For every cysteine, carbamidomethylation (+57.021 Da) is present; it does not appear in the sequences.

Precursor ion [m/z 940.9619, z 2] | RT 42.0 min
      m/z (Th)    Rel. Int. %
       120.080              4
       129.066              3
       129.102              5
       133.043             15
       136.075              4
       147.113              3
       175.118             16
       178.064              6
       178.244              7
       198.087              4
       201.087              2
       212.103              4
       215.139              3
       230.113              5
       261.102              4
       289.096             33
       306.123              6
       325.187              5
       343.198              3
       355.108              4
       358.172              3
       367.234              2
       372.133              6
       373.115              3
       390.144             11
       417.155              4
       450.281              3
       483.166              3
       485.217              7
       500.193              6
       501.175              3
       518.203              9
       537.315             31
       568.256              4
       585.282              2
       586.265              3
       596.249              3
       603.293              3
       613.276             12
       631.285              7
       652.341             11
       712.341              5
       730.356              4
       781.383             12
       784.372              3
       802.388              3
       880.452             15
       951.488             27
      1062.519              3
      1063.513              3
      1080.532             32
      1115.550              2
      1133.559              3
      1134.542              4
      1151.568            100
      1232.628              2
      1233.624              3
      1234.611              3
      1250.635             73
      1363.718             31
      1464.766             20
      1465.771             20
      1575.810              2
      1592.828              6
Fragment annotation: 175.118 = y1, 450.281 = y3, 537.315 = y4, 652.341 = y5, 781.383 = y6, 880.452 = y7, 951.488 = y8, 1080.532 = y9, 1151.568 = y10, 1250.635 = y11, 1363.718 = y12, 1464.766 = y13, 1592.828 = y14, 129.066 = b2, 289.096 = b3, 417.155 = b4, 518.203 = b5, 631.285 = b6, 730.356 = b7, 1062.519 = y9-H2O, 1063.513 = y9-NH3, 1133.559 = y10-H2O, 1134.542 = y10-NH3, 1232.628 = y11-H2O, 1575.810 = y14-NH3, 500.193 = b5-H2O, 501.175 = b5-NH3, 613.276 = b6-H2O, 712.341 = b7-H2O, 784.372 = b8-NH3, 261.102 = a3, 603.293 = a6, 201.087 = internal AE, 212.103 = internal QT-H2O, 215.139 = internal TL, 230.113 = internal QT, 325.187 = internal QTL-H2O, 343.198 = internal QTL, 372.133 = internal CQT-H2O, 390.144 = internal CQT, 120.080 = Imm-F, 133.043 = Imm-C(cam), 1233.624 = y11-H2O isotope, 1465.771 = y13 isotope
Proposed sequence: GACQTLVAEAVEDSFKR
Confidence: 99%
Elemental formula: C79H129N23O28S | Error: -0.3 ppm | Backbone bonds with an ion: 14 of 16 | Residues the ladder does not order: G1-A2, F15-K16

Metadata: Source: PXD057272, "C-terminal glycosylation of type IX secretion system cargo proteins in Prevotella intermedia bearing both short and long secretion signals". The sample material stems from Prevotella intermedia ATCC 25611 = DSM 20706. Protease for the digest: trypsin. Run on Orbitrap Fusion Lumos.